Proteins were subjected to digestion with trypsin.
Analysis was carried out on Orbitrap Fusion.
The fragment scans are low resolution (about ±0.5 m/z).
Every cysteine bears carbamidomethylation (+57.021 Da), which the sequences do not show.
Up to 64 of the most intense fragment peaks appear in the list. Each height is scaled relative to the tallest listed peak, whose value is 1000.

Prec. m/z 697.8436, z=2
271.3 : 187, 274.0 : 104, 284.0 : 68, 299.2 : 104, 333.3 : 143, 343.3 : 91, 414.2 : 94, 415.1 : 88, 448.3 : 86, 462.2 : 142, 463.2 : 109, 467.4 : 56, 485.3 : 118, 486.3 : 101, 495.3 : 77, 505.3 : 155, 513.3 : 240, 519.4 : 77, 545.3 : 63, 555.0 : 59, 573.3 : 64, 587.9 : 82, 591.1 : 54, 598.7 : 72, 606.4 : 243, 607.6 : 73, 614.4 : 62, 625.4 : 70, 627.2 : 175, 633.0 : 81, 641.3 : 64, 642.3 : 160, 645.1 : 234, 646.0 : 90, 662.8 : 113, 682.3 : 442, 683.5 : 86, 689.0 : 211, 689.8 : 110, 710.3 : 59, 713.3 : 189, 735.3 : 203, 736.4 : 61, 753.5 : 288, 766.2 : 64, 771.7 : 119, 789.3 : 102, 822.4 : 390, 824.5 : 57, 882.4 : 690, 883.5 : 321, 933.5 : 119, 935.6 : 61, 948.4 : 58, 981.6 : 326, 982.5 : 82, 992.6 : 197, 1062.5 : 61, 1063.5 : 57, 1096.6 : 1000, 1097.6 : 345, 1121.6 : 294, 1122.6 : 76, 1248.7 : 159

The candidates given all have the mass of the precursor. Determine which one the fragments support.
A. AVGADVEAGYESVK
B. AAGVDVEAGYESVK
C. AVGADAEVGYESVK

Choose B, AAGVDVEAGYESVK. The number of matched b and y ions is 17 for A, 19 for B and 15 for C.

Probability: 0.99
Fragment ions: 1096.6 -> y(10), 882.4 -> y(8), 682.3 -> y(6), 1097.6 -> y(10) isotope, 981.6 -> y(9), 883.5 -> y(8) isotope, 753.5 -> y(7), 513.3 -> b(6), 689.0 -> p-H2O++, 735.3 -> y(7)-H2O, 713.3 -> b(8), 271.3 -> a(4), 627.2 -> y(12)++, 642.3 -> b(7), 1248.7 -> b(13), 333.3 -> y(3), 462.2 -> y(4), 933.5 -> b(10), 485.3 -> a(6), 299.2 -> b(4), 414.2 -> b(5), 683.5 -> y(6) isotope, 982.5 -> y(9) isotope, 495.3 -> b(6)-H2O, 598.7 -> y(11)++, 625.4 -> y(5), 614.4 -> a(7), 1062.5 -> b(11)